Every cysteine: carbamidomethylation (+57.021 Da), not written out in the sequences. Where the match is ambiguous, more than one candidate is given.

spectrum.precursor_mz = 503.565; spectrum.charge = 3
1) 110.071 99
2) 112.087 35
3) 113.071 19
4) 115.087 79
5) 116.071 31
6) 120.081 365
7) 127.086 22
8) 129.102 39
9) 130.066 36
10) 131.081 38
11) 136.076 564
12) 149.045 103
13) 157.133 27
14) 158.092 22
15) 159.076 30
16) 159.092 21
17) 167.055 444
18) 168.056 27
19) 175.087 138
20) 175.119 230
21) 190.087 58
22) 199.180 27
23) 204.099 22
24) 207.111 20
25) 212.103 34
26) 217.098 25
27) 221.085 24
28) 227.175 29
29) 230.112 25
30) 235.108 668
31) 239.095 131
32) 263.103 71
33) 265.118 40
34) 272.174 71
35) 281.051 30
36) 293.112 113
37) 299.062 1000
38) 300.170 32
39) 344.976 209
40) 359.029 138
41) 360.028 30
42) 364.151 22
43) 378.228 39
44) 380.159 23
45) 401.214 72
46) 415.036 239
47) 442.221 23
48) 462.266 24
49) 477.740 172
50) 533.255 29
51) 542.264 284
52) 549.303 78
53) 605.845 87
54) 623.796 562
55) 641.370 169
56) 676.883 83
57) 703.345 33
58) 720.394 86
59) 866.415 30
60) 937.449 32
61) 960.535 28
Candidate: DFYEAYYRPER
Confidence in the match: 99%
Calculated monoisotopic mass: 1507.6732 Da | Share of listed intensity explained: 46% | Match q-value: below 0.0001 | Protein's organism: Caulobacter vibrioides | Neutral mass: 1507.673 Da | Residues whose order the peaks leave open: D1-F2, Y6-R8, P9-E10
Peaks accounted for:
Imm-R-NH3	112.087
Imm-F	120.081
Imm-Y	136.076
y1-NH3	158.092
y1	175.119
a2	235.108
b2	263.103
YE-CO internal	265.118
YE internal	293.112
YEA internal	364.151
y3	401.214
y6^2	442.221
y7^2	477.740
y8-H2O^2	533.255
y8^2	542.264
y9^2	623.796
y5-NH3	703.345
y6-NH3	866.415
y7-NH3	937.449

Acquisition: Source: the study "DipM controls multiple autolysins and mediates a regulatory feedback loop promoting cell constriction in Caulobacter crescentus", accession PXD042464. Sample origin: Caulobacter vibrioides. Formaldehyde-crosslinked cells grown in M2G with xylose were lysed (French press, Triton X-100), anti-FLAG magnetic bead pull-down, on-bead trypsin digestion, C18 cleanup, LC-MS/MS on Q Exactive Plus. Experimental condition: strain: NA1000 derivative; material: cells; extract: anti-FLAG co-immunoprecipitation after formaldehyde crosslinking. Proteolytic enzyme: trypsin. The peptide ions were fragmented by HCD; the mass spectrometer was Q Exactive Plus.